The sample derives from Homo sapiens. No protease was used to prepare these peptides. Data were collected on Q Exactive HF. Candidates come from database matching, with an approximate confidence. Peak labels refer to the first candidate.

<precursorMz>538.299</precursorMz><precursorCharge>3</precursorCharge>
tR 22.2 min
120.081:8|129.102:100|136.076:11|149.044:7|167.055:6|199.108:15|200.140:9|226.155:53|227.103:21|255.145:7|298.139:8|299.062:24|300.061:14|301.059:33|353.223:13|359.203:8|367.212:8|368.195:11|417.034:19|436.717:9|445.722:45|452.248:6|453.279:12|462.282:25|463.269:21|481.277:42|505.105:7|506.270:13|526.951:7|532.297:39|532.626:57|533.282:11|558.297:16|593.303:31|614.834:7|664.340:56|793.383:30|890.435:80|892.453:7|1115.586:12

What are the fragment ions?
120.081: imm F
199.108: internal PE-CO
200.140: internal AK
226.155: internal PK
227.103: internal PE
255.145: y2-NH3
298.139: internal PEA
353.223: b7-H2O++
359.203: y3
367.212: b4-H2O
368.195: b4-NH3
436.717: y8-H2O++
445.722: y8++
452.248: internal PKPE
481.277: b5-NH3
506.270: y4
532.297: parent-H2O+++
532.626: parent-NH3+++
558.297: y10++
593.303: y5
614.834: y11++
664.340: y6
793.383: y7
890.435: y8
1115.586: y10

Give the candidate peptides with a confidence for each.
#1 QGAKIPKPEASFSPR: almost certain

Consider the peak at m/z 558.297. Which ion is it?
m/z 558.297 is assigned as y10++, that is, the last 10 residues (PKPEASFSPR), charge 2+.

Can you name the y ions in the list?
y3, y4, y5, y6, y7, y8, y10 and y11.

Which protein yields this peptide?
Inter-alpha-trypsin inhibitor heavy chain H4 (ITIH4, Q14624), residues 630 to 644.